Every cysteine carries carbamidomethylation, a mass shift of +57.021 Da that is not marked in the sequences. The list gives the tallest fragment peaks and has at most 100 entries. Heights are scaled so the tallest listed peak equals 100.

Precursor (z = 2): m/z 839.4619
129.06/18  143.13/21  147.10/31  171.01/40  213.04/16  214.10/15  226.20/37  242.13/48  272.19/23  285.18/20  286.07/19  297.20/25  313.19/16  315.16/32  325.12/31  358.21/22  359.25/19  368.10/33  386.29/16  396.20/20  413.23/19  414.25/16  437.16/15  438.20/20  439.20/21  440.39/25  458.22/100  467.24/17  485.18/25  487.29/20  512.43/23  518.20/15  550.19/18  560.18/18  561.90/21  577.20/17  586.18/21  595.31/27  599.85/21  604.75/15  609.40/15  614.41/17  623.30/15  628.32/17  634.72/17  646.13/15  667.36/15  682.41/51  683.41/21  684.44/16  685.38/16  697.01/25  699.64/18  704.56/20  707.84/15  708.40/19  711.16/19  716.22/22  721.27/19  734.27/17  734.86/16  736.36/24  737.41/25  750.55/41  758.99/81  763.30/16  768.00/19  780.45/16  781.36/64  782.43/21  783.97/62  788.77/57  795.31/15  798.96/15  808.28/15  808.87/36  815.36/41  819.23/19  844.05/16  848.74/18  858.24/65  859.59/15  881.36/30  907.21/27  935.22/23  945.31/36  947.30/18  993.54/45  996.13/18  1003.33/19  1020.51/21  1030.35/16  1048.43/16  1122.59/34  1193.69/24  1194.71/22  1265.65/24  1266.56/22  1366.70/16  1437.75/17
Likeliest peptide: VAAATAAELVVSHPDVK, probability 99%
Mods: none
Calculated mass: 1676.9097 Da
Share of listed intensity explained: 31%
Bonds covered: 12 of 16
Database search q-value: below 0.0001
Protein match: S-layer-like region (Tery_1054, Q116Z9)
Residues: 364-380
Taxon: Trichodesmium erythraeum
Stretches of unproven order: V1-A2, L9-V10, P14-V16
Annotation: 129.06 [y1-H2O+], 143.13 [a2+], 147.10 [y1+], 171.01 [b2+], 242.13 [b3+], 285.18 [a4+], 313.19 [b4+], 386.29 [a5+], 396.20 [b5-H2O+], 414.25 [b5+], 458.22 [y4+], 467.24 [b6-H2O+], 485.18 [b6+], 561.90 [y10++], 595.31 [y5+], 667.36 [b8-H2O+], 682.41 [y6+], 683.41 [y6+ M+1], 685.38 [b8+], 780.45 [b9-H2O+], 781.36 [y7+], 782.43 [y7+ M+1], 993.54 [y9+], 1122.59 [y10+], 1193.69 [y11+], 1194.71 [y11+ M+1]

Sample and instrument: The sample analysed here came from Trichodesmium erythraeum IMS101. Experimental condition: strain: IMS101. Digested with trypsin. Mass spectrometer: Orbitrap Fusion. Fragments were measured at unit resolution, so match them within 0.5 m/z.